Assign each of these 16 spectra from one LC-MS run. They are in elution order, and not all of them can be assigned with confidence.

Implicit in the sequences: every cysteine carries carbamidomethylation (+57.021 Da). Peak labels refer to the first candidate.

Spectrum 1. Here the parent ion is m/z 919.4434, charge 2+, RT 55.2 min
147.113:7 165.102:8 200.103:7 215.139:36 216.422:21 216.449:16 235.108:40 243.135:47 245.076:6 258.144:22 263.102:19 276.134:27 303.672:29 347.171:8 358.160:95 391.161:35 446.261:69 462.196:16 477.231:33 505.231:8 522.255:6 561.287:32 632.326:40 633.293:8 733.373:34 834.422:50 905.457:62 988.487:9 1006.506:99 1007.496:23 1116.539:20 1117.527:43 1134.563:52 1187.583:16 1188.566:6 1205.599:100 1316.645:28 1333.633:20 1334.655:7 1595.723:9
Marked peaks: 147.113 is y1; 446.261 is y4; 561.287 is y5; 632.326 is y6; 733.373 is y7; 834.422 is y8; 905.457 is y9; 1006.506 is y10; 1134.563 is y11; 1205.599 is y12; 243.135 is b2; 358.160 is b3; 505.231 is b4; 633.293 is b5; 258.144 is y2-H2O; 988.487 is y10-H2O; 1117.527 is y11-NH3; 1187.583 is y12-H2O; 1316.645 is y13-NH3; 1188.566 is b11-H2O; 215.139 is a2; 477.231 is a4; 200.103 is int(QA); 235.108 is int(DF-CO); 245.076 is int(ED); 263.102 is int(DF); 276.134 is int(FQ); 347.171 is int(FQA); 391.161 is int(DFQ); 462.196 is int(DFQA)
Sequence: LEDFQAQTATTADGIEK, probability 99%
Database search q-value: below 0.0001; Species: Streptococcus mutans; Precursor neutral mass: 1836.872 Da

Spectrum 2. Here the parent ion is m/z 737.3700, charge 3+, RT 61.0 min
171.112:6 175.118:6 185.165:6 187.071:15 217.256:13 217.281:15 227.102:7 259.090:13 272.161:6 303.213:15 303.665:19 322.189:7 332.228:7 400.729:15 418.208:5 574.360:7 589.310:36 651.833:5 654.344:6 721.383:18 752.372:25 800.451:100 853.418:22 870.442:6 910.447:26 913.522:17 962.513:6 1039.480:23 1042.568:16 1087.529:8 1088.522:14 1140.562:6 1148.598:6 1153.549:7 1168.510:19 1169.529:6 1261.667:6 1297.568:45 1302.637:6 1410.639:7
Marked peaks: 332.228 is y3; 574.360 is y5; 800.451 is y7; 400.729 is y7^2; 913.522 is y8; 1042.568 is y9; 589.310 is b5; 752.372 is b6; 853.418 is b7; 910.447 is b8; 1039.480 is b9; 1168.510 is b10; 1297.568 is b11; 1410.639 is b12; 418.208 is b7-H2O^2; 187.071 is int(AD); 227.102 is int(PE); 259.090 is int(EE); 654.344 is int(PELEGK)
Sequence: RVFADYTGEEELPELEGKK, probability 99%
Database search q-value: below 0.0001; Species: Streptococcus mutans; Precursor neutral mass: 2209.088 Da

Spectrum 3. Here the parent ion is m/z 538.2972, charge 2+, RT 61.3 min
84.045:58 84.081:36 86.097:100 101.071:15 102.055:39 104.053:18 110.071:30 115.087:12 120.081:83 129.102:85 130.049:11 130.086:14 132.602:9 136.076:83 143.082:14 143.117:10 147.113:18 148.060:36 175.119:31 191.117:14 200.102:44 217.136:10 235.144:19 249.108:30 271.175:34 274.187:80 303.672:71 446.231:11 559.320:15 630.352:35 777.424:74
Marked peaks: 175.119 is y1; 274.187 is y2; 559.320 is y5; 777.424 is y7; 143.082 is b2; 200.102 is b3; 446.231 is b5; 630.352 is b7; 115.087 is a2; 86.097 is immonium L/I; 120.081 is immonium F
Sequence: AAGVFAIGDVR, probability 99%
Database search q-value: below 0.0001; Species: Streptococcus mutans; Precursor neutral mass: 1074.580 Da

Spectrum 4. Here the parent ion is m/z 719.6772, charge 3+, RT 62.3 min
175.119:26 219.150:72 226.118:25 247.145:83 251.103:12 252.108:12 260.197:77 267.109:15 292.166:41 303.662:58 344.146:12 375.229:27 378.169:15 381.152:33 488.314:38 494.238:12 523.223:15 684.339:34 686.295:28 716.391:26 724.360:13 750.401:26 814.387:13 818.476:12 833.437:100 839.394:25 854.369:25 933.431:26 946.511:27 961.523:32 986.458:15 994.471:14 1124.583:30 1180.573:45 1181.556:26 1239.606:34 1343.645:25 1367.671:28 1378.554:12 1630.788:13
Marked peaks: 260.197 is y2; 375.229 is y3; 488.314 is y4; 750.401 is y6; 994.471 is y8; 1180.573 is y10; 1343.645 is y11; 933.431 is y16^2; 292.166 is b2; 814.387 is b7; 344.146 is int(VED); 523.223 is int(PNSSH)
Sequence: KYPNSSHYSVEDFDLDIK, probability 90%
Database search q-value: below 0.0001; Species: Streptococcus mutans; Precursor neutral mass: 2156.010 Da

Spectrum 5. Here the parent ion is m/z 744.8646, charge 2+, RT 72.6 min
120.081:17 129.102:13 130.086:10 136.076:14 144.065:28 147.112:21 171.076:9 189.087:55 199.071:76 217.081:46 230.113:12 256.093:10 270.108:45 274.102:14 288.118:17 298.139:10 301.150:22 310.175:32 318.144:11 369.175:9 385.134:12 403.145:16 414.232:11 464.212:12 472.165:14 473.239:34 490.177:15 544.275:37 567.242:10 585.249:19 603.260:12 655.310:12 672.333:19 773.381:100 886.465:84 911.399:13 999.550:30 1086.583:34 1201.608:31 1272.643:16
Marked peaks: 147.112 is y1; 310.175 is y2; 473.239 is y3; 544.275 is y4; 672.333 is y5; 773.381 is y6; 886.465 is y7; 999.550 is y8; 1086.583 is y9; 1201.608 is y10; 1272.643 is y11; 217.081 is b2; 288.118 is b3; 403.145 is b4; 490.177 is b5; 603.260 is b6; 129.102 is y1-H2O; 130.086 is y1-NH3; 655.310 is y5-NH3; 199.071 is b2-H2O; 270.108 is b3-H2O; 385.134 is b4-H2O; 472.165 is b5-H2O; 585.249 is b6-H2O; 189.087 is a2; 230.113 is int(TQ); 256.093 is int(ADS-H2O); 274.102 is int(ADS); 301.150 is int(TQA); 414.232 is int(ITQA); 464.212 is int(TQAY); 136.076 is immonium Y
Sequence: DTADSLITQAYYK, probability 99%
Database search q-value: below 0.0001; Species: Streptococcus mutans; Precursor neutral mass: 1487.715 Da

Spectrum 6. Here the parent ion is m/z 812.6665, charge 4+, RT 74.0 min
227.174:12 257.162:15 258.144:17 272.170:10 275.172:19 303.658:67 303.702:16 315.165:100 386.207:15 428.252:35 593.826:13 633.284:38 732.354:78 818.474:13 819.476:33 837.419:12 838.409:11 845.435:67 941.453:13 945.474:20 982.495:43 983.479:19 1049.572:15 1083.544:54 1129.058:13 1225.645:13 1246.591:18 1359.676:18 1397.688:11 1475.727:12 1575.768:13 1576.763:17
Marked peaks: 275.172 is y2; 633.284 is y5; 732.354 is y6; 845.435 is y7; 982.495 is y8; 1083.544 is y9; 1246.591 is y10; 1359.676 is y11; 1575.768 is y13; 315.165 is b3; 428.252 is b4; 1049.572 is b10; 593.826 is b11^2; 257.162 is y2-H2O; 258.144 is y2-NH3; 386.207 is y3-H2O; 1576.763 is y13 iso1
Sequence: SQVLVSHQLGHASTQVTDLYTHIVNDEQK, probability 90%
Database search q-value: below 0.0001; Species: Streptococcus mutans; Precursor neutral mass: 3246.637 Da

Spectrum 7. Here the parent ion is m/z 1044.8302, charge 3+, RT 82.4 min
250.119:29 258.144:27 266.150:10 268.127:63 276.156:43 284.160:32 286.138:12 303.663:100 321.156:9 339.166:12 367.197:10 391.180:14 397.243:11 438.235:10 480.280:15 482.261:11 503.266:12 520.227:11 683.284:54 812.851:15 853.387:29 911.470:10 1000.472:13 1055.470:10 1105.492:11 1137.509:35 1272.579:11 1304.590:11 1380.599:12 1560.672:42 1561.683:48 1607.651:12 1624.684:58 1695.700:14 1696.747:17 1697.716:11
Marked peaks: 276.156 is y2; 391.180 is y3; 520.227 is y4; 683.284 is y5; 853.387 is y7; 1000.472 is y8; 1137.509 is y9; 1380.599 is y12; 1624.684 is y14; 812.851 is y14^2; 1695.700 is y15; 1105.492 is y20^2; 258.144 is y2-H2O; 1607.651 is y14-NH3; 266.150 is int(PVS-H2O); 268.127 is int(PST-H2O); 284.160 is int(PVS); 286.138 is int(PST); 397.243 is int(PVSI); 482.261 is int(PSTPV)
Sequence: VAAPSTPVSITGLNEAPM[+15.9949]AGDHFAVYEDEK, probability 90%
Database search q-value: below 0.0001; Species: Streptococcus mutans; Precursor neutral mass: 3131.469 Da

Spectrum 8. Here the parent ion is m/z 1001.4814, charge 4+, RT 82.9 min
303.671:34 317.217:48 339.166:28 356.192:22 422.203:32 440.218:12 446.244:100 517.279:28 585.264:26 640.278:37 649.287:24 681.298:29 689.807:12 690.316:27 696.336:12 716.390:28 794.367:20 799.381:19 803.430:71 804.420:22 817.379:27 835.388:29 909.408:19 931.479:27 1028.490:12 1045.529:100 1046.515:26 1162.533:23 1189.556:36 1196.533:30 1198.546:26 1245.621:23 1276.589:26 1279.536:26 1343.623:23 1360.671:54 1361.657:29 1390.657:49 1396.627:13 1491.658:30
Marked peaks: 317.217 is y3; 716.390 is y7; 803.430 is y8; 931.479 is y9; 1045.529 is y10; 1245.621 is y12; 1360.671 is y13; 356.192 is b3; 835.388 is b7; 1028.490 is y10-NH3; 1343.623 is y13-NH3; 339.166 is b3-NH3; 440.218 is b4-NH3; 690.316 is b6-NH3; 817.379 is b7-H2O; 1046.515 is b20-H2O^2
Sequence: QVQTYSQPPGSSEHQTGLAIDMSTVDSLNQSDANVVAK, probability 60%; else anything else, probability 40%
Precursor neutral mass: 4001.896 Da

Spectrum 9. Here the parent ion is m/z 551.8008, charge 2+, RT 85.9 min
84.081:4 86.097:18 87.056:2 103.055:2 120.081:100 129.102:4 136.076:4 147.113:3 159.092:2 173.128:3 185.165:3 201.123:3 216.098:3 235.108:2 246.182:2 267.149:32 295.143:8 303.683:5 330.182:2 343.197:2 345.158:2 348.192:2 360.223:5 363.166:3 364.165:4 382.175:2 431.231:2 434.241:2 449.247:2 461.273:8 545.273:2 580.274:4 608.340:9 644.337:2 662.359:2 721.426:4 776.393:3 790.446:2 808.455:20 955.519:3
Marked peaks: 147.113 is y1; 246.182 is y2; 360.223 is y3; 461.273 is y4; 608.340 is y5; 721.426 is y6; 808.455 is y7; 955.519 is y8; 295.143 is b2; 382.175 is b3; 129.102 is y1-H2O; 343.197 is y3-NH3; 790.446 is y7-H2O; 364.165 is b3-H2O; 267.149 is a2; 173.128 is int(SL-CO); 201.123 is int(SL); 216.098 is int(TN); 235.108 is int(FS); 330.182 is int(FSL-H2O); 345.158 is int(FTN-H2O); 348.192 is int(FSL); 363.166 is int(FTN); 84.081 is immonium K-NH3; 86.097 is immonium L/I; 87.056 is immonium N; 120.081 is immonium F
Sequence: FFSLFTNVK, probability 99%
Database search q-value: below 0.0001; Species: Streptococcus mutans; Precursor neutral mass: 1101.587 Da

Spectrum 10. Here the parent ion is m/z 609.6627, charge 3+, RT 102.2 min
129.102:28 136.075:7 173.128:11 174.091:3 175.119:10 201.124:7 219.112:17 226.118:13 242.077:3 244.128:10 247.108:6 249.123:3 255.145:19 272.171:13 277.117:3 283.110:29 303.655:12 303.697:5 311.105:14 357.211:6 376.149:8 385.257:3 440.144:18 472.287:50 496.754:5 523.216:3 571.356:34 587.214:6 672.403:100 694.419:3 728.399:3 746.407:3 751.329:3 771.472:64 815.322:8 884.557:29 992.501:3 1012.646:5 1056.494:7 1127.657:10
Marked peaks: 175.119 is y1; 272.171 is y2; 385.257 is y3; 472.287 is y4; 571.356 is y5; 672.403 is y6; 771.472 is y7; 884.557 is y8; 1012.646 is y9; 694.419 is y12^2; 311.105 is b2; 440.144 is b3; 587.214 is b4; 815.322 is b6; 1056.494 is b8; 255.145 is y2-NH3; 247.108 is b2-CH4SO; 376.149 is b3-CH4SO; 523.216 is b4-CH4SO; 751.329 is b6-CH4SO; 992.501 is b8-CH4SO; 283.110 is a2; 173.128 is int(VT-CO); 201.124 is int(VT); 244.128 is int(DK); 249.123 is int(EF-CO); 277.117 is int(EF); 357.211 is int(LDK); 136.075 is immonium Y
Sequence: M[+15.9949]YEFLDKLVTVSLPR, probability 99%
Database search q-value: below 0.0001; Species: Streptococcus mutans; Precursor neutral mass: 1825.966 Da

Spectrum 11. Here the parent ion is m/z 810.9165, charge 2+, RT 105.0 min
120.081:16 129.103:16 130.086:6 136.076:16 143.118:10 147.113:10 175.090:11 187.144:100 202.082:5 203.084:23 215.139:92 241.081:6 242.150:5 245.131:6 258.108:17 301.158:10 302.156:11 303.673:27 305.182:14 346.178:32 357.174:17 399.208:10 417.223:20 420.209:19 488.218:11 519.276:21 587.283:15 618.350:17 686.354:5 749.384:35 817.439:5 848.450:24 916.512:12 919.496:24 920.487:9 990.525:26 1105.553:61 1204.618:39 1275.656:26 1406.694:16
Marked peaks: 147.113 is y1; 305.182 is y3; 420.209 is y4; 519.276 is y5; 618.350 is y6; 749.384 is y7; 848.450 is y8; 919.496 is y9; 990.525 is y10; 1105.553 is y11; 1204.618 is y12; 1275.656 is y13; 1406.694 is y14; 215.139 is b2; 346.178 is b3; 129.103 is y1-H2O; 130.086 is y1-NH3; 399.208 is b4-H2O; 187.144 is a2; 175.090 is int(MA-CO); 203.084 is int(MA); 242.150 is int(AAV); 245.131 is int(LM); 258.108 is int(DAA); 357.174 is int(AVDA)
Sequence: TLMAVDAAVMVVDSAK, probability 99%
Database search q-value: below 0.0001; Species: Streptococcus mutans; Precursor neutral mass: 1619.818 Da

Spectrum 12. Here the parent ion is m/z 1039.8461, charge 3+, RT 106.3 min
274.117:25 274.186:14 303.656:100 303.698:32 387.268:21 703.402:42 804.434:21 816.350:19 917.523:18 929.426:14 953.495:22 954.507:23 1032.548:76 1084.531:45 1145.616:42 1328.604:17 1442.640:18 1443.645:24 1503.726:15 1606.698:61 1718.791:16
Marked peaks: 274.186 is y2; 387.268 is y3; 703.402 is y6; 804.434 is y7; 917.523 is y8; 1032.548 is y9; 1145.616 is y10; 1503.726 is y13; 1718.791 is y15; 816.350 is b7; 929.426 is b8
Sequence: TPNQEM[+15.9949]VLQLQTSQDDQLDLTNMALVR, probability 90%
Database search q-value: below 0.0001; Species: Streptococcus mutans; Precursor neutral mass: 3116.516 Da

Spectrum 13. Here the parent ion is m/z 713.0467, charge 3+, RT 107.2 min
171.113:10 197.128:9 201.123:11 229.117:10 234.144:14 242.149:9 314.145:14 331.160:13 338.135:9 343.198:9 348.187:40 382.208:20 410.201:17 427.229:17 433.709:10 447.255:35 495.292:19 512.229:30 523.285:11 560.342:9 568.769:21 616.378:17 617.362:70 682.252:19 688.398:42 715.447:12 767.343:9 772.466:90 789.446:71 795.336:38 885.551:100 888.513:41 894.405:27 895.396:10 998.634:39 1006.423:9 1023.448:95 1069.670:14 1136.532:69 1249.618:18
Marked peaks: 234.144 is y2; 348.187 is y3; 447.255 is y4; 560.342 is y5; 617.362 is y6; 688.398 is y7; 789.446 is y8; 888.513 is y9; 682.252 is b6; 795.336 is b7; 894.405 is b8; 1023.448 is b9; 512.229 is b9^2; 1136.532 is b10; 568.769 is b10^2; 1249.618 is b11; 331.160 is y3-NH3; 1006.423 is b9-NH3; 767.343 is a7; 201.123 is int(VT); 229.117 is int(VE); 343.198 is int(TAGI)
Sequence: SNDNHNIVELLVTAGIVNSK, probability 99%
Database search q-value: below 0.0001; Species: Streptococcus mutans; Precursor neutral mass: 2136.118 Da
Looks chimeric with: LGANAILGVSIAVAR, 2+, precursor 712.93. Ions: 171.113 is b2; 242.149 is b3; 427.229 is b5; 616.378 is y6; 715.447 is y7; 772.466 is y8; 885.551 is y9; 998.634 is y10; 1069.670 is y11

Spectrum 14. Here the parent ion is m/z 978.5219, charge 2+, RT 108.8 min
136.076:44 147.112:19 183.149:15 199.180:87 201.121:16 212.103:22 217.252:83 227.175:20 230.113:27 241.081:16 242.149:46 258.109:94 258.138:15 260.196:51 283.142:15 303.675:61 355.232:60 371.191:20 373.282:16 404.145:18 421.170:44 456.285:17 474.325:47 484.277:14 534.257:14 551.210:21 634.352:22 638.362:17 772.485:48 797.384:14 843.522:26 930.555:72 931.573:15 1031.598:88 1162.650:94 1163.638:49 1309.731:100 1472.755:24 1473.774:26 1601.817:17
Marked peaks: 147.112 is y1; 260.196 is y2; 373.282 is y3; 474.325 is y4; 772.485 is y7; 843.522 is y8; 930.555 is y9; 1031.598 is y10; 1162.650 is y11; 1309.731 is y12; 1472.755 is y13; 1601.817 is y14; 227.175 is b2; 355.232 is b3; 484.277 is b4; 199.180 is a2; 212.103 is int(QT-H2O); 230.113 is int(QT); 242.149 is int(IQ); 258.109 is int(QE); 371.191 is int(IQE); 421.170 is int(QEY); 534.257 is int(IQEY); 136.076 is immonium Y
Sequence: LIQEYFMTSAGLQTIIK, probability 90%
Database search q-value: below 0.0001; Species: Streptococcus mutans; Precursor neutral mass: 1955.029 Da

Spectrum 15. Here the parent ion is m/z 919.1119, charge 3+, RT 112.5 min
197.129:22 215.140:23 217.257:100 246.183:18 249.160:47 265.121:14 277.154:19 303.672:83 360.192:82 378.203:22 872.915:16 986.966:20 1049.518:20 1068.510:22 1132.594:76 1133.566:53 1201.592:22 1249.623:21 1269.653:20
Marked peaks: 246.183 is y2; 1132.594 is y11; 1269.653 is y12; 872.915 is y16^2; 986.966 is y18^2; 1068.510 is y19^2; 215.140 is b2; 378.203 is b3; 197.129 is b2-H2O; 360.192 is b3-H2O; 249.160 is int(YL-CO); 277.154 is int(YL)
Sequence: ITYLEYLDEMTNHPNYDAALAAVK, probability 90%
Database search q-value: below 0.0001; Species: Streptococcus mutans; Precursor neutral mass: 2754.314 Da

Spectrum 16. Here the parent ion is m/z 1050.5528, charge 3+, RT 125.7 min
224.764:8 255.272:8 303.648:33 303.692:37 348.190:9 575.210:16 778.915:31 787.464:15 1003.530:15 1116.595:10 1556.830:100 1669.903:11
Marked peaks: 787.464 is y7; 1003.530 is y9; 1556.830 is y14; 778.915 is y14^2; 1669.903 is y15; 575.210 is b6-NH3; 348.190 is int(IYA)
Sequence: SAGFDNISIDLIYALPNQTITDVKENVAK, probability 60%; else anything else, probability 40%
Precursor neutral mass: 3148.637 Da

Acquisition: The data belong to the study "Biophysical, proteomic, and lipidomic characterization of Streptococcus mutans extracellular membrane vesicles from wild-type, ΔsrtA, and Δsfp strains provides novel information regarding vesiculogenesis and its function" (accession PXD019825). Organism: Streptococcus mutans serotype C. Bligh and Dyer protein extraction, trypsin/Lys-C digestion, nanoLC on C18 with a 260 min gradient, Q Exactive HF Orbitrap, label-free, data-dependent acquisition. The sample: material: cytoplasmic membrane; medium: Terleckyj defined medium; genotype: wild type. Proteins were proteolysed with trypsin. Instrument of acquisition: Q Exactive HF.